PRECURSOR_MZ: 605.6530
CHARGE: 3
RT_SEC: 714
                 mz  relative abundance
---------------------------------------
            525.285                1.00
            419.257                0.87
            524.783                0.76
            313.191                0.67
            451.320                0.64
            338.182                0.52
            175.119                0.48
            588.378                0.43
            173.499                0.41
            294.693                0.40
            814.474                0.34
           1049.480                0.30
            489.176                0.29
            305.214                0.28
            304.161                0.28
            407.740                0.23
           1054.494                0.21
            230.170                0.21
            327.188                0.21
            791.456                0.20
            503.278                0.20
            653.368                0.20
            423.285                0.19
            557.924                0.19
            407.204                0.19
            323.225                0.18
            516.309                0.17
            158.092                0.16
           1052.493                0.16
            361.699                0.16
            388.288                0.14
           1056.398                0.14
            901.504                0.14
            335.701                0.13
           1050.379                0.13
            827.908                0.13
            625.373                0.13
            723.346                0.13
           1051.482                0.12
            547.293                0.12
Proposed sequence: (+304.21)-NPHC(+57.02)TSPEHK(+304.21) (almost certain, 99%)
Mass error: -1.0 ppm
Intensity explained: 36%
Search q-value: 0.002
Source protein: Prolow-density lipoprotein receptor-related protein 1 (Lrp1, G3V928)
Residues: 2895-2904
Neutral mass: 1813.937 Da
Residues the ladder does not order: P7-E8
Ion assignments: y2++ at 294.693, intact tag at 305.214, b3++ at 327.188, b4++ at 407.204, y4++ at 407.740, b1 at 419.257, y1 at 451.320, b2 at 516.309, y2 at 588.378, a3 at 625.373, b3 at 653.368, y4 at 814.474, y5 at 901.504

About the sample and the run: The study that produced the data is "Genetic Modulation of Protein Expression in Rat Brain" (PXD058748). Sample species: Rattus norvegicus. The sample: material: whole brain. Protein cleavage by trypsin. Which instrument and fragmentation? Orbitrap Fusion and HCD.